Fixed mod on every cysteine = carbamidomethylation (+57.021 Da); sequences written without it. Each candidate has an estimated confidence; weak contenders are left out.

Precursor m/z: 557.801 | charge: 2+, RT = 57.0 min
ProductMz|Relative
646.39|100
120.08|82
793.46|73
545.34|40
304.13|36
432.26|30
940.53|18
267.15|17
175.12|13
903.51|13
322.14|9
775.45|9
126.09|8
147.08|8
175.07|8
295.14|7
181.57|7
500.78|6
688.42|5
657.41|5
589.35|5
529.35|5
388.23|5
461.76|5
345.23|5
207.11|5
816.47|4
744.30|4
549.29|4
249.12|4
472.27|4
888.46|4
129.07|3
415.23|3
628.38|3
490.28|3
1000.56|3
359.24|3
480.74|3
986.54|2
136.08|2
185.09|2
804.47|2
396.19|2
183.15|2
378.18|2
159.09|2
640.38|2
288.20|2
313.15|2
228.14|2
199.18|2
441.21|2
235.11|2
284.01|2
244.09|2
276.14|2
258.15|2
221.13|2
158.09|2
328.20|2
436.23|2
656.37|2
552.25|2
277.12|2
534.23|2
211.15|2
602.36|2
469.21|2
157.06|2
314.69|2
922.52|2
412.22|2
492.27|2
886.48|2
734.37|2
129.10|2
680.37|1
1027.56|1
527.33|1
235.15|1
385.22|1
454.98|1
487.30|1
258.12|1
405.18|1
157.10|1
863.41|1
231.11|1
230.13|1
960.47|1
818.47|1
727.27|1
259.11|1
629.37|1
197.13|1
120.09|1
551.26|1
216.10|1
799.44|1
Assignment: SSFFTLSK(ac)R
Est. probability: 99%
Alternatives: -
Monoisotopic mass: 1113.5819 Da; Backbone bonds with an ion: 8 of 8; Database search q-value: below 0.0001; Protein match: Protein SST2 (SST2, P11972); Residues: 351-359; Neutral mass: 1113.587 Da; Stretches of unproven order: none
Peak labels: 120.08 (Imm-F) | 126.09 (Imm-K(ac)-NH3) | 147.08 (a2) | 157.06 (b2-H2O) | 158.09 (y1-NH3) | 175.07 (b2) | 175.12 (y1) | 207.11 (int(SF-CO)) | 221.13 (int(FT-CO)) | 231.11 (int(FT-H2O)) | 235.11 (int(SF)) | 249.12 (int(FT)) | 258.15 (int(SK(ac))) | 267.15 (int(FF-CO)) | 295.14 (int(FF)) | 304.13 (b3-H2O) | 314.69 (y5-H2O²⁺) | 322.14 (b3) | 328.20 (y2-NH3) | 345.23 (y2) | 378.18 (int(FFT-H2O)) | 388.23 (y6-H2O²⁺) | 396.19 (int(FFT)) | 415.23 (y3-NH3) | 432.26 (y3) | 441.21 (a4) | 461.76 (y7-H2O²⁺) | 469.21 (b4) | 527.33 (y4-H2O) | 545.34 (y4) | 549.29 (parent-NH3²⁺) | 552.25 (b5-H2O) | 628.38 (y5-H2O) | 629.37 (y5-NH3) | 646.39 (y5) | 775.45 (y6-H2O) | 793.46 (y6) | 922.52 (y7-H2O) | 940.53 (y7) | 1027.56 (y8)

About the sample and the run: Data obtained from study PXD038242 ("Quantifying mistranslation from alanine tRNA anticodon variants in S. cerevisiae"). The specimen is from Saccharomyces cerevisiae. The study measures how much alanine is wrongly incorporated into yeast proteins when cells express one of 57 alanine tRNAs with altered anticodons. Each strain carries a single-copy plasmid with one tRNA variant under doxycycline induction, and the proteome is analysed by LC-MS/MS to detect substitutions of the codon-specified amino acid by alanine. Recorded for this sample: material: cells; medium: medium lacking leucine and uracil. The digesting enzyme was trypsin. Spectra were acquired by HCD fragmentation; the instrument was Orbitrap Eclipse.